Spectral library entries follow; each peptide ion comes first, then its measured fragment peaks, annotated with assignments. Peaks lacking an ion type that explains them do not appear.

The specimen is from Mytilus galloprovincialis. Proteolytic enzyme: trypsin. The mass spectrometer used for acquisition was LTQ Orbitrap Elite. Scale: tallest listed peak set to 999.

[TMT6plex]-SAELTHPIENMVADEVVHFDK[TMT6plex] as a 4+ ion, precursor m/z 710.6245
102.0547 [46] <immonium E>, 104.0524 [29] <immonium M>, 110.0712 [999] <immonium H>
120.0806 [37] <immonium F>, 183.1491 [269] <int PI-CO>, 211.1440 [115] <int PI>
226.0824 [29] <int EN-H2O>, 230.1703 [230] <tag ion>, 243.1331 [29] <int EL>
244.0924 [101] <int EN>, 245.0766 [34] <int DE>, 246.0905 [46] <int NM>
286.1389 [35] <int VAD>, 316.1134 [36] <int ADE>, 317.2022 [54] <b1>
340.1857 [66] <int PIE>, 357.1222 [28] <int ENM-H2O>, 375.1328 [55] <int ENM>
376.2755 [287] <y1>, 388.2391 [50] <b2>, 415.1807 [28] <int VADE>
454.2295 [111] <int PIEN>, 489.2863 [66] <a3>, 491.3030 [266] <y2>
517.2817 [431] <b3>, 585.2684 [50] <int PIENM>, 602.3696 [66] <a4>
630.3657 [314] <b4>, 638.3710 [625] <y3>, 661.3524 [43] <b10++>
703.4147 [88] <a5>, 713.4026 [186] <b5-H2O>, 731.4130 [609] <b5>
775.4288 [452] <y4>, 840.4773 [99] <a6>, 868.4718 [275] <b6>
874.4949 [85] <y5>, 973.5604 [29] <y6>, 1288.6650 [72] <y9>
Estimated probability: 99%

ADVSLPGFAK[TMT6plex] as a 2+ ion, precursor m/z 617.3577
120.0805 [76] <immonium F>, 155.0817 [170] <int PG>, 159.0764 [135] <a2>
159.1129 [23] <int VS-CO>, 169.0975 [108] <int VS-H2O>, 173.1284 [100] <int SL-CO>
183.1131 [28] <int SL-H2O>, 187.0712 [338] <b2>, 187.1079 [199] <int VS>
201.1236 [75] <int SL>, 215.1027 [29] <int DV>, 230.1702 [328] <tag ion>
258.1449 [19] <a3>, 268.1295 [17] <b3-H2O>, 284.1244 [224] <int DVS-H2O>
286.1398 [155] <b3>, 302.1351 [76] <int DVS>, 302.1502 [81] <int PGF>
355.1610 [240] <b4-H2O>, 373.1707 [100] <b4>, 376.2757 [313] <y1>
447.3131 [343] <y2>, 594.3812 [241] <y3>, 651.4022 [640] <y4>
748.4562 [999] <y5>, 861.5392 [23] <y6>
Estimated probability: 99%

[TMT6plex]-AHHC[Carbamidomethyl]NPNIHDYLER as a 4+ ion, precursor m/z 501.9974
110.0694 [999] <immonium H>, 133.0430 [70] <immonium C(cam)>, 136.0758 [95] <immonium Y>
175.1188 [131] <y1>, 230.1699 [143] <tag ion>, 273.2120 [49] <a1>
301.2077 [210] <b1>, 410.2714 [92] <a2>, 417.2461 [62] <y3>
438.2660 [338] <b2>, 580.3087 [115] <y4>, 695.3375 [186] <y5>
832.3982 [96] <y6>
Estimated probability: 99%

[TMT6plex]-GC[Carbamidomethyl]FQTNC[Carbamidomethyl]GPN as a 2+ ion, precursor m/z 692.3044
120.0806 [241] <immonium F>, 133.0432 [163] <immonium C(cam)>, 133.0610 [110] <y1>
213.0869 [263] <y2-NH3>, 230.1134 [999] <y2>, 230.1705 [298] <tag ion>
287.1345 [223] <y3>, 287.1915 [127] <b1>, 419.2281 [317] <a2>
447.2224 [674] <b2>, 566.2964 [717] <a3>, 594.2898 [657] <b3>
694.3544 [525] <a4>, 722.3468 [550] <b4>, 937.4359 [202] <b6>
Estimated probability: 99%

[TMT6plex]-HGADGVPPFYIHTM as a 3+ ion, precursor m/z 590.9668
110.0714 [748] <immonium H>, 120.0806 [131] <immonium F>, 136.0757 [209] <immonium Y>
150.0584 [87] <y1>, 217.1337 [299] <int PF-CO>, 221.1025 [76] <int HT-H2O>
230.1700 [555] <tag ion>, 239.1140 [170] <int HT>, 245.1284 [462] <int PF>
251.1060 [103] <y2>, 251.1502 [144] <int IH>, 339.2361 [74] <a1>
342.1805 [158] <int PPF>, 367.2294 [370] <b1>, 370.1530 [228] <y3-H2O>
388.1652 [258] <y3>, 408.1926 [361] <int PFY>, 414.2133 [153] <int YIH>
424.2496 [212] <b2>, 467.2931 [159] <a3>, 495.2870 [111] <b3>
505.2451 [356] <int PPFY>, 610.3151 [805] <b4>, 618.3303 [196] <int PPFYI>
639.3402 [140] <a5>, 667.3368 [999] <b5>, 738.4095 [585] <a6>
766.4042 [132] <b6>
Estimated probability: 99%